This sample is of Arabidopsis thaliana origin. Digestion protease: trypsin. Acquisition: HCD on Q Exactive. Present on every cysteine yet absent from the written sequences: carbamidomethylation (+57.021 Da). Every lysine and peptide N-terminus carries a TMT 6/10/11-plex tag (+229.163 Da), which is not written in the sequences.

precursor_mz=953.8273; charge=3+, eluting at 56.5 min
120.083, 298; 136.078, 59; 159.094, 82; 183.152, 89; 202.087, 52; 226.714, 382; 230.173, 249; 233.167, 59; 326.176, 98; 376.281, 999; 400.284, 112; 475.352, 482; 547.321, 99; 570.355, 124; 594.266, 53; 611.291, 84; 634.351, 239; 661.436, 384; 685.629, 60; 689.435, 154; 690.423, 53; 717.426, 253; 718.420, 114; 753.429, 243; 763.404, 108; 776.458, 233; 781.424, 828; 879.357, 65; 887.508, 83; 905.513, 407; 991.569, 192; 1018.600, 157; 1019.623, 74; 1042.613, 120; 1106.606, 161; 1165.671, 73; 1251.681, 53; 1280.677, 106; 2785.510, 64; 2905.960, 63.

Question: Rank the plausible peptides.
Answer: GLM[Oxidation]SFPLDGNNSTDFIEDWVK
Reliability: 0.99

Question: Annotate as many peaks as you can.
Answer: F immonium 120.08 | W immonium 159.09 | internal NS 202.09 | cleaved tag 230.17 | internal PLD 326.18 | y1 376.28 | b2 400.28 | y2 475.35 | b3 547.32 | b4-CH4SO 570.36 | internal PLDGNN 611.29 | b4 634.35 | y3 661.44 | b5-CH4SO 717.43 | b5-CH4SO isotope 718.42 | a5 753.43 | b5-H2O 763.40 | y4 776.46 | b5 781.42 | y5-H2O 887.51 | y5 905.51 | b7 991.57 | y6 1018.60 | b8 1106.61 | y7 1165.67 | y8 1280.68

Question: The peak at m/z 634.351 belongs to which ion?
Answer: That's b4 at m/z 634.351, in other words the first 4 residues (GLMS), charge 1+.